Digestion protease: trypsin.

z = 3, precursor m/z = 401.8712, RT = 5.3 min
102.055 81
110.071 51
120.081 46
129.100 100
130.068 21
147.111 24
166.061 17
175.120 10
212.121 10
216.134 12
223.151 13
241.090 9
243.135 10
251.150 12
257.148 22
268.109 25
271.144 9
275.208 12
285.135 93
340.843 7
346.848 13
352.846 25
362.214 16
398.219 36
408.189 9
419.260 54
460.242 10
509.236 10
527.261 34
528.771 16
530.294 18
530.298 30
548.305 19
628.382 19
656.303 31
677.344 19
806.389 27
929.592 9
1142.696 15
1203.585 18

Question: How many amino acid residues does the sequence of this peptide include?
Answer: Length: 10 residues.

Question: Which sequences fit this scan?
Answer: FHIEEEGSKK
Match probability: 99%

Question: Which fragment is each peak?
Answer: 102.055 immonium E, 110.071 immonium H, 120.081 immonium F, 147.111 y1, 216.134 int. SK, 243.135 int. IE, 251.150 int. HI, 275.208 y2, 285.135 b2, 352.846 y9^3, 398.219 b3, 419.260 y4, 460.242 y8^2, 509.236 int. HIEE, 527.261 b4, 528.771 y9^2, 530.294 y5-H2O, 548.305 y5, 656.303 b5, 677.344 y6, 806.389 y7